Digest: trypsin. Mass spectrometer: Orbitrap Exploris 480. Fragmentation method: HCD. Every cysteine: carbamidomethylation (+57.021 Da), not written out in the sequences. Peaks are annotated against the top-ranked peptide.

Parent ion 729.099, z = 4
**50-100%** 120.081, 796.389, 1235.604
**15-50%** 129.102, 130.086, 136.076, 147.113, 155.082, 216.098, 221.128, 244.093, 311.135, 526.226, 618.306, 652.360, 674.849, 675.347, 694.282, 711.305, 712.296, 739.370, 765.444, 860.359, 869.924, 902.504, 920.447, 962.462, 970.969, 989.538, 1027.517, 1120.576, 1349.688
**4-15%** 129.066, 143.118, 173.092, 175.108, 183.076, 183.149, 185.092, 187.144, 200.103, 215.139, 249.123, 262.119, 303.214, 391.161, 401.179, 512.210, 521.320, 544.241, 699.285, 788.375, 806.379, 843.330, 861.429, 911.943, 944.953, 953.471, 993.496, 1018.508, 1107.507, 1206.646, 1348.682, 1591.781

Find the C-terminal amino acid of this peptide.
Lysine [K].

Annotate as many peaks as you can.
147.113 = y1, 303.214 = y2, 521.320 = y4, 652.360 = y5, 765.444 = y6, 902.504 = y7, 989.538 = y8, 1120.576 = y9, 1235.604 = y10, 618.306 = y10^2, 1348.682 = y11, 674.849 = y11^2, 739.370 = y12^2, 1591.781 = y13, 796.389 = y13^2, 869.924 = y14^2, 920.447 = y15^2, 970.969 = y16^2, 1027.517 = y17^2, 544.241 = b5, 860.359 = b8, 129.102 = y1-H2O, 130.086 = y1-NH3, 911.943 = y15-NH3^2, 962.462 = y16-NH3^2, 1018.508 = y17-H2O^2, 183.076 = b2-H2O, 311.135 = b3-H2O, 526.226 = b5-H2O, 711.305 = b7-H2O, 712.296 = b7-NH3, 843.330 = b8-NH3, 173.092 = a2, 187.144 = internal-LT-CO, 200.103 = internal-AQ, 215.139 = internal-LT, 216.098 = internal-NT, 221.128 = internal-TF-CO, 244.093 = internal-NE, 249.123 = internal-TF, 262.119 = internal-FN, 391.161 = internal-FNE, 401.179 = internal-NTNA, 120.081 = immonium F, 675.347 = y11^2 isotope, 1349.688 = y11 isotope

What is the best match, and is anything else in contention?
1. EAQNTNAMLTTFNEIDMSHIMAFRK: 99%

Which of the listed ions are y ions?
y1, y2, y4, y5, y6, y7, y8, y9, y10, y11, y12, y13, y14, y15, y16 and y17.

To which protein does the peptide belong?
Dihydrolipoyllysine-residue succinyltransferase component of 2-oxoglutarate dehydrogenase complex, mitochondrial (LOC113492358, A0A7E5VBH2), residues 260 to 284.